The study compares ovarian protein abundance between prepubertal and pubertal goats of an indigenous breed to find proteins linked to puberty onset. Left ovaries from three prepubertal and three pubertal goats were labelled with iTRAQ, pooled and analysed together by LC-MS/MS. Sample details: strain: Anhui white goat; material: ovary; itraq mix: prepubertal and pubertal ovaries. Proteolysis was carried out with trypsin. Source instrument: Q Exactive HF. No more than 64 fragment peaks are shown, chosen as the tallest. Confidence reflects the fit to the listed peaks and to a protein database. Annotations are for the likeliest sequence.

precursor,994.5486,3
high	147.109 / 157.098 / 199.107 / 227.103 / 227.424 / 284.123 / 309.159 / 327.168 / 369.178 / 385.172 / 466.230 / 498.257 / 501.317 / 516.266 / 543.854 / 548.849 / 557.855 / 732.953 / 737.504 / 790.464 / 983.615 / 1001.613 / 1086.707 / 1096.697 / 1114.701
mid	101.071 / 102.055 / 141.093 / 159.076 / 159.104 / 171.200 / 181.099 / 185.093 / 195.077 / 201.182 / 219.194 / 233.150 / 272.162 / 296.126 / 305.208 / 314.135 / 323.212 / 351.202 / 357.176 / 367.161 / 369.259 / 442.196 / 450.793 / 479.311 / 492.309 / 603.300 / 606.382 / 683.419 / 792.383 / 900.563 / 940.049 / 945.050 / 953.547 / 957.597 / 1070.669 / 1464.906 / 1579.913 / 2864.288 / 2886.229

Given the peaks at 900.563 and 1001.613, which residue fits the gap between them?
The residue matching the gap of 101.050 is threonine (T), residue mass 101.048.

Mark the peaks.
{"790.464": "b9++", "1114.701": "b4", "516.266": "y5", "466.230": "int. PPGVD", "227.103": "int. PE", "199.107": "int. PT", "557.855": "b4++", "737.504": "b1", "284.123": "int. PEG", "498.257": "y5-H2O", "327.168": "int. PTQ", "732.953": "b8++", "983.615": "b3-H2O", "1086.707": "a4", "501.317": "b3++", "385.172": "int. PEGT", "548.849": "b4-H2O++", "157.098": "int. GV", "369.178": "int. PGVD", "1096.697": "b4-H2O", "1001.613": "b3", "492.309": "b3-H2O++", "603.300": "y6", "606.382": "b5++", "683.419": "b7++", "185.093": "int. SP", "1579.913": "b9", "351.202": "int. PPGV", "450.793": "b2++", "314.135": "int. DPT", "159.076": "int. GT", "900.563": "b2", "101.071": "immonium Q", "296.126": "int. DPT-H2O", "1464.906": "b8", "233.150": "y2", "953.547": "b12++", "945.050": "b12-NH3++", "369.259": "b1++", "272.162": "y3-H2O", "102.055": "immonium E"}

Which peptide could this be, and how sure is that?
{"(itraq8)-K(itraq8)YTLPPGVDPTQVSSSLSPEGTL": 0.99}

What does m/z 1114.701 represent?
The peak at m/z 1114.701 is the ion b4, which here means the first 4 residues (KYTL), charge 1+.

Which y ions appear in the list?
y2, y5 and y6.

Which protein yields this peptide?
Heat shock protein beta-1 (A0A8C2S8X3), residues 137 to 159 (other genes whose proteins hold it: 3).

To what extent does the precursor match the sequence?
The computed m/z is 994.5479; the error is therefore +0.7 ppm.